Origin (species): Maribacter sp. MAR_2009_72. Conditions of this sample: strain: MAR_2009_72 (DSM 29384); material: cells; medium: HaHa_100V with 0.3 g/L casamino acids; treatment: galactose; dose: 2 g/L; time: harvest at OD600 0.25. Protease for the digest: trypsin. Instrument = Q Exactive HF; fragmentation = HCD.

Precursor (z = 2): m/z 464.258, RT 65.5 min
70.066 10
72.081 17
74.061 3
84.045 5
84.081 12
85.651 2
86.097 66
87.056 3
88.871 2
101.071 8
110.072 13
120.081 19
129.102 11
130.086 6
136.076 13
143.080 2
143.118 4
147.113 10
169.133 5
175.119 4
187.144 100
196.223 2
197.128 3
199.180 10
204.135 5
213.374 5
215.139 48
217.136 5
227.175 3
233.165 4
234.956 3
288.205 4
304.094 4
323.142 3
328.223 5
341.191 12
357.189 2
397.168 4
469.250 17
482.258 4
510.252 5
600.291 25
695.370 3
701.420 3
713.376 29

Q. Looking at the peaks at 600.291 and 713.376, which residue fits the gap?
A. The gap comes to 113.085. The residue that fits is leucine or isoleucine (L/I), residue mass 113.084.

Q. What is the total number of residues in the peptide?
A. It has 9 residues.

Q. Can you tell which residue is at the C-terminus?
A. The residue is lysine (K).

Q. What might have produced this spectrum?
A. TLLMGAHGK
Conf.: high
Other contenders: none in contention

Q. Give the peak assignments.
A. {"y1": 147.113, "y2": 204.135, "y3": 341.191, "y5": 469.250, "y6": 600.291, "y7": 713.376, "y7++": 357.189, "b2": 215.139, "b3": 328.223, "y1-H2O": 129.102, "y1-NH3": 130.086, "b2-H2O": 197.128, "a1": 74.061, "a2": 187.144, "int(LL-CO)": 199.180, "int(LL)": 227.175, "immonium K-NH3": 84.081, "immonium L/I": 86.097, "immonium H": 110.072}

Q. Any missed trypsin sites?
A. No, none.

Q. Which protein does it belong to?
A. 2-oxoglutarate-dependent ethylene/succinate-forming enzyme (SAMN05192545_1250, A0ABY0UAT3, Maribacter dokdonensis), residues 201 to 209; the same sequence is also encoded elsewhere (other genes: 3).